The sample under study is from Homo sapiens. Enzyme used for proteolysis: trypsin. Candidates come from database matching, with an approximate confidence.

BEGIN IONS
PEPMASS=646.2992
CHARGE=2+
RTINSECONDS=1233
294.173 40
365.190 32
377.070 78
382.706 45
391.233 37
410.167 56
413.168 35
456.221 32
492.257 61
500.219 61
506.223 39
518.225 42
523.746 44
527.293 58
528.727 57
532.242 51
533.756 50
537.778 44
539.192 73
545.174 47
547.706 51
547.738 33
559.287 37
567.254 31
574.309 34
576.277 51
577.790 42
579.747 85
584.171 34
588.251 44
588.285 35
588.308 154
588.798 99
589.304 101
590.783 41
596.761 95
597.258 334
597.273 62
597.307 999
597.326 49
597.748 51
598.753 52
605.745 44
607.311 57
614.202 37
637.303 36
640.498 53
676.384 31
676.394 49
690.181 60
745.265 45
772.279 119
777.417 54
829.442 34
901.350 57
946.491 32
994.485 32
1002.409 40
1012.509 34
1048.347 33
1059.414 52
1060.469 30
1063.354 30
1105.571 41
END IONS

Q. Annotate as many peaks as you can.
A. y3 = 391.233; y5 = 676.384; y6 = 777.417; y9 2+ = 590.783; b6 = 745.265; b7 = 901.350; y8-H3PO4 2+ = 492.257; y8-H2O 2+ = 532.242; prec-H3PO4 2+ = 597.307

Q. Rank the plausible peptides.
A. {"[Gln->pyro-Glu]-QVHS[Phospho]TERPFK": 0.95}